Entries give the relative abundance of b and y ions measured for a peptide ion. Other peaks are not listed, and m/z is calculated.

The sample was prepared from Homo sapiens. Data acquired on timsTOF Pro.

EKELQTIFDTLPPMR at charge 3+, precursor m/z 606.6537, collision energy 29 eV
314.6687 : 80 (b5++)
403.2122 : 100 (y3)
500.2650 : 95 (y4)
500.2715 : 54 (b4)
545.2917 : 75 (y9++)
552.7822 : 91 (b9++)
603.3061 : 98 (b10++)
613.3490 : 68 (y5)
708.3745 : 30 (b12++)
714.3967 : 60 (y6)
716.3868 : 51 (y12++)
829.4236 : 21 (y7)
842.4618 : 95 (b7)
976.4921 : 49 (y8)
1104.5571 : 24 (b9)
1205.6049 : 80 (b10)

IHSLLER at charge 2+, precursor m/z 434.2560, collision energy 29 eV
251.1503 : 37 (b2)
304.1616 : 100 (y2)
338.1823 : 79 (b3)
417.2456 : 38 (y3)
451.2664 : 73 (b4)
754.4206 : 86 (y6)

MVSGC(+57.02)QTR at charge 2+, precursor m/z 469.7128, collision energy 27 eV
404.2252 : 31 (y3)
535.2003 : 28 (b5)
621.2773 : 44 (y5)
708.3093 : 100 (y6)
807.3777 : 43 (y7)

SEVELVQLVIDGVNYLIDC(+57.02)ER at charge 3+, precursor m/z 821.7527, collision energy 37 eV
217.0819 : 49 (b2)
316.1503 : 56 (b3)
445.1929 : 50 (b4)
464.1922 : 34 (y3)
541.7504 : 57 (y8++)
558.2770 : 50 (b5)
579.2191 : 42 (y4)
657.3454 : 27 (b6)
677.3088 : 88 (y11++)
692.3032 : 100 (y5)
785.4039 : 25 (b7)
805.3873 : 72 (y6)
839.9271 : 41 (y14++)
898.4880 : 75 (b8)
968.4506 : 41 (y7)
997.5565 : 80 (b9)
1082.4935 : 50 (y8)
1110.6405 : 28 (b10)
1181.5619 : 38 (y9)
1238.5834 : 25 (y10)
1282.6890 : 24 (b12)
1353.6104 : 41 (y11)
1466.6945 : 44 (y12)
1495.8003 : 27 (b14)
1565.7628 : 21 (y13)

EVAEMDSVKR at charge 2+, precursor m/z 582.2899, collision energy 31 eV
229.1183 : 82 (b2)
300.1554 : 74 (b3)
489.3144 : 25 (y4)
604.3413 : 39 (y5)
735.3818 : 100 (y6)
864.4244 : 47 (y7)
935.4615 : 57 (y8)
989.4608 : 61 (b9)
1034.5299 : 28 (y9)

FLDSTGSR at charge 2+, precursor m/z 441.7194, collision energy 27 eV
262.1510 : 10 (y2)
319.1725 : 17 (y3)
376.1867 : 18 (b3)
420.2201 : 42 (y4)
463.2187 : 12 (b4)
507.2521 : 60 (y5)
622.2791 : 100 (y6)
735.3632 : 22 (y7)

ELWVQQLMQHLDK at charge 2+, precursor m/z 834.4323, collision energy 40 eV
262.1397 : 100 (y2)
429.2133 : 95 (b3)
512.2827 : 33 (y4)
528.2817 : 58 (b4)
640.3413 : 72 (y5)
771.3818 : 69 (y6)
784.3988 : 66 (b6)
884.4658 : 79 (y7)
897.4829 : 49 (b7)
1012.5244 : 34 (y8)
1140.5830 : 93 (y9)
1239.6514 : 69 (y10)
1425.7307 : 18 (y11)

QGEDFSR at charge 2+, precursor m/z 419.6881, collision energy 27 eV
262.1510 : 78 (y2)
315.1299 : 60 (b3)
409.2194 : 79 (y3)
524.2463 : 100 (y4)
653.2889 : 69 (y5)
710.3104 : 62 (y6)

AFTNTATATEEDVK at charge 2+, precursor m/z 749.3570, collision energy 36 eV
320.1605 : 58 (b3)
361.2082 : 39 (y3)
490.2508 : 53 (y4)
535.2511 : 42 (b5)
606.2882 : 37 (b6)
619.2933 : 45 (y5)
720.3410 : 32 (y6)
791.3781 : 100 (y7)
892.4258 : 10 (y8)
963.4630 : 69 (y9)
1008.4633 : 11 (b10)
1064.5106 : 26 (y10)
1178.5536 : 51 (y11)
1279.6012 : 38 (y12)

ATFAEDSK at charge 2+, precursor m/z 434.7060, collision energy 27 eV
234.1448 : 60 (y2)
349.1718 : 38 (y3)
391.1976 : 58 (b4)
478.2144 : 45 (y4)
549.2515 : 100 (y5)
696.3199 : 54 (y6)

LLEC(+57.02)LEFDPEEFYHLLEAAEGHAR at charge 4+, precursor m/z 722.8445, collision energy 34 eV
383.2150 : 88 (y3)
758.3753 : 78 (b6)
840.3959 : 100 (y8)
953.4799 : 79 (y9)
992.4634 : 79 (y17++)
1020.4706 : 62 (b8)
1130.5189 : 98 (y19++)
1246.5660 : 44 (b10)

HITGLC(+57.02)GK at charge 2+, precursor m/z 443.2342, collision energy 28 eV
251.1503 : 33 (b2)
364.1649 : 57 (y3)
409.2194 : 80 (b4)
477.2490 : 54 (y4)
522.3035 : 96 (b5)
534.2704 : 56 (y5)
635.3181 : 63 (y6)
682.3341 : 61 (b6)
739.3556 : 26 (b7)
748.4022 : 100 (y7)

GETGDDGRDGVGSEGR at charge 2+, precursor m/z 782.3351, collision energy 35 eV
232.1404 : 68 (y2)
505.2365 : 80 (y5)
604.3049 : 48 (y6)
661.3264 : 33 (y7)
776.3533 : 93 (y8)
788.3170 : 38 (b8)
903.3439 : 100 (b9)
960.3654 : 49 (b10)
1332.5298 : 65 (b14)
1377.5989 : 74 (y14)